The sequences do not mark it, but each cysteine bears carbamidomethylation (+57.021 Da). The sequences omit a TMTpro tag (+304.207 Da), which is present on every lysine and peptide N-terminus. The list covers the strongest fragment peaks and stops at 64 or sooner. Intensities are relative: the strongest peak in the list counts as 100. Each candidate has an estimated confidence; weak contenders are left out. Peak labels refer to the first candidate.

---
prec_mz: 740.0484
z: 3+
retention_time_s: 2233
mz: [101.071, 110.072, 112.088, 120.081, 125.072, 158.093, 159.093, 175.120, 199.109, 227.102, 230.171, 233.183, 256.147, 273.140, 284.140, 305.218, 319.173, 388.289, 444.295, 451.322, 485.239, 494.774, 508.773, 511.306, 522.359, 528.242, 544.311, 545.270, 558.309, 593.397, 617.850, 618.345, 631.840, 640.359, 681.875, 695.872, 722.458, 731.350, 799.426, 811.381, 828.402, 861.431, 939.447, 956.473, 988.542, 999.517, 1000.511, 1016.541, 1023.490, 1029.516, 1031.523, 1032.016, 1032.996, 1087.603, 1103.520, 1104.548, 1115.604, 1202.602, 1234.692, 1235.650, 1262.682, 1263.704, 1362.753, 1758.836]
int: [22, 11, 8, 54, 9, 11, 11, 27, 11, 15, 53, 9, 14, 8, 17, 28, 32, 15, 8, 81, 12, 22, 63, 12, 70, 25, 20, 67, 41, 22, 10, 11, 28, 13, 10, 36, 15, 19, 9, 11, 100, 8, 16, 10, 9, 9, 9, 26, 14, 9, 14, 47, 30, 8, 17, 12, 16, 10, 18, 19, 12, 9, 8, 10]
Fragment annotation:
ion	m/z
y1 +R	175.120
y3 +GS	319.173
y5 +PE	545.270
y5^2	273.140
y6 +W	731.350
y7 +P	828.402
y8 +Q	956.473
y9 +F	1103.520
y10 +V	1202.602
b6	1016.541
b6^2	508.773
b7 +V	1115.604
b7^2	558.309
b8 +F	1262.682
b8^2	631.840
b9^2 +Q	695.872
y1-17	158.093
y5-17	528.242
y7-17	811.381
y8-17	939.447
b4-17	799.426
b6-17	999.517
a6	988.542
internal PE-28	199.109
internal PE	227.102
internal PW-28	256.147
internal PW	284.140
immonium Q	101.071
immonium R-17	112.088
immonium F	120.081
immonium W	159.093
intact tag	305.218
Ranking: {"RPEEAEVFQPWPEGSR": "confident"}
Formula: C93[13C]7H149N25[15N]2O30
Monoisotopic mass: 2217.1139 Da
Bond coverage: 8 of 15
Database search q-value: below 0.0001
Observed mass: 2217.123 Da

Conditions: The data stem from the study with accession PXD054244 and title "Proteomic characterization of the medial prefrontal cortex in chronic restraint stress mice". The sample was prepared from Mus musculus. Experimental condition: material: medial prefrontal cortex. Peptides were generated by digestion with trypsin. Spectra from Orbitrap Fusion Lumos.